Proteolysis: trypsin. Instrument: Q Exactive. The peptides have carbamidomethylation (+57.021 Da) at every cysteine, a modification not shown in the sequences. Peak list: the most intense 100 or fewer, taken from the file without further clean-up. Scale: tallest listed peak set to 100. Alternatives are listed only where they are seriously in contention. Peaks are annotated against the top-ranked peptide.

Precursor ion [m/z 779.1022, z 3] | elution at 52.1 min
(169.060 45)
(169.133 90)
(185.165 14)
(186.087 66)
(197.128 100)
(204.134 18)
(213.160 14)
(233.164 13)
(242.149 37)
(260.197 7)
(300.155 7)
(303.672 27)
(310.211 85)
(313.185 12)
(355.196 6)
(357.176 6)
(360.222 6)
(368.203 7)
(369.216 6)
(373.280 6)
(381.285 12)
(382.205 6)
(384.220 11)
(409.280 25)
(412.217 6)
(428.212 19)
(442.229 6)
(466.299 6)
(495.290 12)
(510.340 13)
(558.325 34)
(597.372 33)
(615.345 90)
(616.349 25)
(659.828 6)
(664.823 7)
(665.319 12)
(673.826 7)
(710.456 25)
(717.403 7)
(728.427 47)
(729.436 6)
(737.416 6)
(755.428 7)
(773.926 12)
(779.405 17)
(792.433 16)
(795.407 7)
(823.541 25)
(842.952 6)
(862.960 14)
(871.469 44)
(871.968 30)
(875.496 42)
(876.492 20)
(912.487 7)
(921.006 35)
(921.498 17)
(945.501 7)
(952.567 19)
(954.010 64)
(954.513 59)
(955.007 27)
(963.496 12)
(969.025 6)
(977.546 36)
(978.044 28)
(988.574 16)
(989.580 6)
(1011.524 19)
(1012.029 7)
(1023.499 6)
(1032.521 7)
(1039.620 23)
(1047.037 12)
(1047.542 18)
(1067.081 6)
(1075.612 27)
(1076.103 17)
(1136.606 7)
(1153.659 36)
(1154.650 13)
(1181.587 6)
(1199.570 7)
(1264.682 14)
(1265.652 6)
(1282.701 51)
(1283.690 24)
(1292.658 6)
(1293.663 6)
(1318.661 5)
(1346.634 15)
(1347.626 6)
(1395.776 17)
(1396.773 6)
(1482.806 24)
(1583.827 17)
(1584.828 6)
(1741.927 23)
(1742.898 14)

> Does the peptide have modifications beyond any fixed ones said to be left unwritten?
Negative.

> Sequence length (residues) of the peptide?
22 residues in total.

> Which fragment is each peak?
b2-NH3 169.060, b2 186.087, y2 260.197, int PVL 310.211, int IEN 357.176, y3 373.280, b4 382.205, int PVLV 409.280, int PVLVG 466.299, b5 495.290, y4 510.340, y5 597.372, y6 710.456, y20^3+ 717.403, y14^2+ 792.433, y7 823.541, y15^2+ 842.952, y16-NH3^2+ 862.960, y16^2+ 871.469, y16^2+ isotope 871.968, y17-NH3^2+ 912.487, y17^2+ 921.006, y8 952.567, y18-NH3^2+ 969.025, y18^2+ 977.546, y18^2+ isotope 978.044, y9 1039.620, y20-NH3^2+ 1067.081, y20^2+ 1075.612, y10 1153.659, y11-H2O 1264.682, y11 1282.701, y12 1395.776, y12 isotope 1396.773, y13 1482.806, y16 1741.927

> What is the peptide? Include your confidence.
GQPVLVGTTSIENSELLSHLLK
Confidence in the match: 0.99
Further peaks fit a co-eluting peptide: AGLADPNRPYGSFLFLGPTGVGK/3 at m/z 778.75, with y2 204.134, b3 242.149, b4 313.185, y4 360.222, b5 428.212, y6 558.325, y7 615.345, y8 728.427, b8 795.407, y9 875.496